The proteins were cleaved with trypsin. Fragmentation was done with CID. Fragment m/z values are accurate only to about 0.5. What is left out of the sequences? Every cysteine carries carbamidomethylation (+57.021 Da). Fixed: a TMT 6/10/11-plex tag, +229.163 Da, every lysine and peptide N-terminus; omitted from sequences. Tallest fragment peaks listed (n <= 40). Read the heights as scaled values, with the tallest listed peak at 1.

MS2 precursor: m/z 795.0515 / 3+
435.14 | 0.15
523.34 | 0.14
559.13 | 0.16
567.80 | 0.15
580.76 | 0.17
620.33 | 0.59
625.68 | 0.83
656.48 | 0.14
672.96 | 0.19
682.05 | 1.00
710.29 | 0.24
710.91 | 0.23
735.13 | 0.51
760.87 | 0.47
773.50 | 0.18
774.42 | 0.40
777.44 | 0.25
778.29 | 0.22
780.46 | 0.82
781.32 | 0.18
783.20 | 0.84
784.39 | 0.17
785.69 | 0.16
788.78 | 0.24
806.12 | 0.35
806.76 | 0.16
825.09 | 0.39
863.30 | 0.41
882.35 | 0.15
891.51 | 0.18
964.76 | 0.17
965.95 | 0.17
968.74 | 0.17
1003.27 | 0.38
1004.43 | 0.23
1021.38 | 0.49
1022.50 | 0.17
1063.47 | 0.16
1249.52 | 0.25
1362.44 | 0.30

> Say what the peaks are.
435.14 -> y3 +MER; 620.33 -> y5 +GQ; 735.13 -> y6 +D; 806.12 -> y7 +A; 863.30 -> y8 +G; 1021.38 -> y10 +GT; 567.80 -> y11²⁺ +L; 891.51 -> b6; 1063.47 -> b8 +TA; 1249.52 -> b10 +DA; 625.68 -> b10²⁺; 1362.44 -> b11 +L; 682.05 -> b11²⁺; 710.29 -> b12²⁺ +G; 760.87 -> b13²⁺ +T; 825.09 -> b15²⁺ +GA; 882.35 -> b16²⁺ +D; 672.96 -> b11-H2O²⁺; 780.46 -> b14-H2O²⁺; 1022.50 -> y10 13C

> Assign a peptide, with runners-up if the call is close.
LFQEGSTADALGTGADGQMER
Match probability: 99%
Alternatives: n/a

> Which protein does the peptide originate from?
Interleukin-6 receptor subunit beta (Il6st, Q00560, Mus musculus), residues 866 to 886.

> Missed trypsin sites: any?
Count: 0.

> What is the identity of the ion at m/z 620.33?
The ion observed at m/z 620.33 is y5. It represents the last 5 residues (GQMER), charge 1+.